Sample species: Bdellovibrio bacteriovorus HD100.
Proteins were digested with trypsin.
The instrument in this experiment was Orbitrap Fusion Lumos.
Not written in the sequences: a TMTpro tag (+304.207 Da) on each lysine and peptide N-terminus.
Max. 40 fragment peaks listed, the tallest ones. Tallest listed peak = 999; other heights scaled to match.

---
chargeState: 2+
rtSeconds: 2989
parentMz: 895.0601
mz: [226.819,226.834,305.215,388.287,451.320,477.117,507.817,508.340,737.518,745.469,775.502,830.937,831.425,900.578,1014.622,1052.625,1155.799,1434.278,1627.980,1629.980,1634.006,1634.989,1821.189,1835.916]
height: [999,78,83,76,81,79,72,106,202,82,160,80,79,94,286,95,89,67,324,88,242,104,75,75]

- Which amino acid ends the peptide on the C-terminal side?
  Lysine (K).

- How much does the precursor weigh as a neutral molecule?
  Neutral mass = 2 × (m/z − 1.00728) = 1788.106 Da.

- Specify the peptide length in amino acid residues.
  The peptide is 7 residues long.

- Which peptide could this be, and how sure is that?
  KYNPNLK
Reliability: 0.90
Not ruled out: -

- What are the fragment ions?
  305.215: tag ion, 451.320: y_1, 737.518: b_1, 775.502: y_4, 900.578: b_2, 1014.622: b_3

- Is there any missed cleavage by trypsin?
  Count: 1. Location: after K1.

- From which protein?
  Large ribosomal subunit protein bL33 (rpmG, A0A1Z3N7D4), residues 44 to 50.